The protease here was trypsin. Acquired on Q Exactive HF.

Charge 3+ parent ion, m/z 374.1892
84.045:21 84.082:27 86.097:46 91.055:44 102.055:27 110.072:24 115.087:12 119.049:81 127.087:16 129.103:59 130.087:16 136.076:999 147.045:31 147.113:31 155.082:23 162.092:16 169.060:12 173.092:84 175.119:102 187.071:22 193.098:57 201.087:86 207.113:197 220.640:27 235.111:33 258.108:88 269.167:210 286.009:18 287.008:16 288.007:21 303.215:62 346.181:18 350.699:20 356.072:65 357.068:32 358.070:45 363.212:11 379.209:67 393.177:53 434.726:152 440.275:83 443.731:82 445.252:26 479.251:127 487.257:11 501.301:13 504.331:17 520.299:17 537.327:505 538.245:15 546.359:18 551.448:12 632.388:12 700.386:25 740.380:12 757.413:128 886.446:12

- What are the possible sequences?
  YAEGYPHKR, very high

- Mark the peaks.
  Imm-E-H2O (84.05); Imm-K-NH3 (84.08); Imm-E (102.06); Imm-H (110.07); Imm-Y (136.08); EG-H2O internal (169.06); AE-CO internal (173.09); y1 (175.12); EG internal (187.07); AE internal (201.09); a2 (207.11); y3++ (220.64); b2 (235.11); AEG internal (258.11); y4++ (269.17); y2 (303.22); y5++ (350.70); PHK internal (363.21); y6++ (379.21); y7-H2O++ (434.73); y3 (440.28); y7++ (443.73); y8++ (479.25); y4-NH3 (520.30); y4 (537.33); y5 (700.39); y6-NH3 (740.38); y6 (757.41); y7 (886.45)

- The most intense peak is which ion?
  m/z 136.076 is labelled Imm-Y, which refers to the immonium ion of tyrosine.

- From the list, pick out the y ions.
  y1, y2, y3, y4, y5, y6, y7 and y8.

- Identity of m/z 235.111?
  The m/z 235.111 peak is b2, meaning the first 2 residues (YA), charge 1+.

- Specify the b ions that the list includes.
  b2.